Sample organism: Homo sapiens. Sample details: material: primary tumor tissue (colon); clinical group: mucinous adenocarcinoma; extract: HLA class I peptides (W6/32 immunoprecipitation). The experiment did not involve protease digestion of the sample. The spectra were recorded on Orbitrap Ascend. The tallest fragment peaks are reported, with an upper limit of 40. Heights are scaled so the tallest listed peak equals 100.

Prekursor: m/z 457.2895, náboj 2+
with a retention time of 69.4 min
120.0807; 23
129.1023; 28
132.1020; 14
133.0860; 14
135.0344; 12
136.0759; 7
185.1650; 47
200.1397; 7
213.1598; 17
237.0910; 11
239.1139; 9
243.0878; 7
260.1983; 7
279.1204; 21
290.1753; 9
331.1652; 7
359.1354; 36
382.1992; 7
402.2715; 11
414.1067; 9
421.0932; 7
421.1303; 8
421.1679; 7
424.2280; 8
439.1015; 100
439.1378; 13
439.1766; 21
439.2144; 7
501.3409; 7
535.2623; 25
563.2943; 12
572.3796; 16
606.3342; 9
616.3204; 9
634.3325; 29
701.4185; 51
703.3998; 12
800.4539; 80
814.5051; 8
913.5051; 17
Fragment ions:
132.1020	y1
185.1650	a2
213.1598	b2
260.1983	y2
402.2715	y4
501.3409	y5
572.3796	y6
701.4185	y7
814.5051	y8
Best hit: VLEAVAAKL, 0.99
Modifications: none
Chemical formula: C42H76N10O12
Calculated monoisotopic mass: 912.5644 Da
Precursor error: +0.0 ppm
Bonds covered: 7 of 8
Protein match: Sorting nexin-17 (SNX17, Q15036)
Observed mass: 912.564 Da
Residues the ladder does not order: none